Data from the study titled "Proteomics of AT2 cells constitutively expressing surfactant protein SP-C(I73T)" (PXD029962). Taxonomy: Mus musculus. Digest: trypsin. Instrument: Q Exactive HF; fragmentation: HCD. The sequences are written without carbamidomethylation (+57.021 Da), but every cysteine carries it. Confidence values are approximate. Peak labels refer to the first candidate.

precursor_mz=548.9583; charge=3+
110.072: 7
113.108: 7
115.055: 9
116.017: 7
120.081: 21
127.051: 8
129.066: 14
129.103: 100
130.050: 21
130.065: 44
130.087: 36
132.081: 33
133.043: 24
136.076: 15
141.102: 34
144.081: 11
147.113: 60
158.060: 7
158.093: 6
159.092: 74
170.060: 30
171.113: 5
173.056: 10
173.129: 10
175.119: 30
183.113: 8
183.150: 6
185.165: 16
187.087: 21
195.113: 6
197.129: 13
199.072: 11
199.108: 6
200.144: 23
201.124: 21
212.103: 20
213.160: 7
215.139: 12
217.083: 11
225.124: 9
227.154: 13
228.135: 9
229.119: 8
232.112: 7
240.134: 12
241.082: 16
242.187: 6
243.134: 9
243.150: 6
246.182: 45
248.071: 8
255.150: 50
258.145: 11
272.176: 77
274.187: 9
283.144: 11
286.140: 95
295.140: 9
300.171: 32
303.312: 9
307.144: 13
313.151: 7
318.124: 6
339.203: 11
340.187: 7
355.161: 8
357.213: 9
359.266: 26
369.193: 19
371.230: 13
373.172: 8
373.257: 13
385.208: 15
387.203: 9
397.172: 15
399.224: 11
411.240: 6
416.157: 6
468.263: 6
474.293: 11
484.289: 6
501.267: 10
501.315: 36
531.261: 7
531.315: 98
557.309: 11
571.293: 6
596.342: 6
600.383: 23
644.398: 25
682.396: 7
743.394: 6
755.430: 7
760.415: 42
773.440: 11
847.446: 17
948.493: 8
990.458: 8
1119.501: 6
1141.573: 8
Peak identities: y1 +R = 175.12; y2 +V = 274.19; y3 +V = 373.26; y4 +Q = 501.32; y5 +V = 600.38; y6 +C = 760.42; y7 +S = 847.45; y8 +T = 948.49; b2 +IW = 300.17; b3 +S = 387.20; y1-NH3 = 158.09; y4-NH3 = 484.29; y6-NH3 = 743.39; y10-H2O = 1141.57; y10-H2O^2 = 571.29; b3-H2O = 369.19; b4-H2O = 468.26; a2 = 272.18; internal-PNT-H2O = 295.14; internal-PNT = 313.15; imm. C(cam) = 133.04; imm. W = 159.09
Peptide candidates:
1. IWSVPNTSCVQVVR (near certain)
Error: +4.7 ppm | Intensity explained: 26% | Bond coverage: 10 of 13 | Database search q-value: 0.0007 | Organism: Mus musculus | Stretches of unproven order: I1-W2, V4-N6